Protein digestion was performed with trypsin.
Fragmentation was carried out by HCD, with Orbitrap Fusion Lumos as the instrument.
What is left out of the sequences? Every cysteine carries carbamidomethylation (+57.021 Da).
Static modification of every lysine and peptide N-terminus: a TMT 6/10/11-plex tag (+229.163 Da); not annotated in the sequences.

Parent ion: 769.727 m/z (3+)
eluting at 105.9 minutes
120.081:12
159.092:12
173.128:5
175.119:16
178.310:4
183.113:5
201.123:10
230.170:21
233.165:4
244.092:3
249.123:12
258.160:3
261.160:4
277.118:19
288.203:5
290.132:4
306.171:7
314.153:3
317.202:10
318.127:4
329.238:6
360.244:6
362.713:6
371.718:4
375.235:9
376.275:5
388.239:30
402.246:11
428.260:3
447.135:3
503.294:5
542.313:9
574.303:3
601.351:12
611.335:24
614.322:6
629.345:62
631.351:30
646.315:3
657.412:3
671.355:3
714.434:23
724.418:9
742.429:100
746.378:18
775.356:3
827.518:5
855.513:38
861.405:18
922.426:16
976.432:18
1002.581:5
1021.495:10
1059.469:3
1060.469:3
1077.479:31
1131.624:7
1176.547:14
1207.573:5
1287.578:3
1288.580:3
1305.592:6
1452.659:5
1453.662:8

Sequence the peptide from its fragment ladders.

The precursor, m/z 769.727 with charge state 3+, has neutral mass 2306.159 Da.

From the C-terminus, the y series, with water plus one proton (19.018) as its origin:
y1 175.119: +156.101 = R
y2 288.203: +113.084 = L/I
y3 375.235: +87.032 = S
y4 503.294: +128.059 = Q
y5 631.351: +128.057 = Q
y6 746.378: +115.027 = D
y7 861.405: +115.027 = D
y8 976.432: +115.027 = D
y9 1077.479: +101.047 = T
y10 1176.547: +99.068 = V
y11 1305.592: +129.045 = E
y12 1452.659: +147.067 = F
From the last y ion up to MH+: 854.51 = residues left unassigned

b ladder as read from the N-terminus, with a proton (1.007) as the base:
b1 317.202: +316.195 = S with the terminal +229.16
b2 388.239: +71.037 = A
b4 542.313: +154.074 = a gap that could be G + P
b5 629.345: +87.032 = S
b6 742.429: +113.084 = L/I
b7 855.513: +113.084 = L/I
b8 1002.581: +147.068 = F
b9 1131.624: +129.043 = E

Partial sequence: SA[154.074 Da]SLLFEVTDDDQQSLR. Any L could be I.

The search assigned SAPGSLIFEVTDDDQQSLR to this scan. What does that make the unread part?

Gap 154.074 -> PG (154.074)
The peptide's calculated mass is 2306.159 Da.

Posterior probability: 99%
Labelled peaks: 120.08 -> imm F; 173.13 -> int SL-CO; 175.12 -> y1; 183.11 -> int SL-H2O; 201.12 -> int SL; 230.17 -> tag ion; 233.17 -> int IF-CO; 244.09 -> int DQ; 249.12 -> int FE-CO; 261.16 -> int IF; 277.12 -> int FE; 288.20 -> y2; 317.20 -> b1; 360.24 -> a2; 375.24 -> y3; 388.24 -> b2; 447.14 -> int TDDD; 503.29 -> y4; 542.31 -> b4; 601.35 -> a5; 611.34 -> b5-H2O; 614.32 -> y5-NH3; 629.35 -> b5; 631.35 -> y5; 714.43 -> a6; 724.42 -> b6-H2O; 742.43 -> b6; 746.38 -> y6; 827.52 -> a7; 855.51 -> b7; 861.41 -> y7; 976.43 -> y8; 1002.58 -> b8; 1059.47 -> y9-H2O; 1060.47 -> y9-H2O isotope; 1077.48 -> y9; 1131.62 -> b9; 1176.55 -> y10; 1287.58 -> y11-H2O; 1288.58 -> y11-H2O isotope; 1305.59 -> y11; 1452.66 -> y12; 1453.66 -> y12 isotope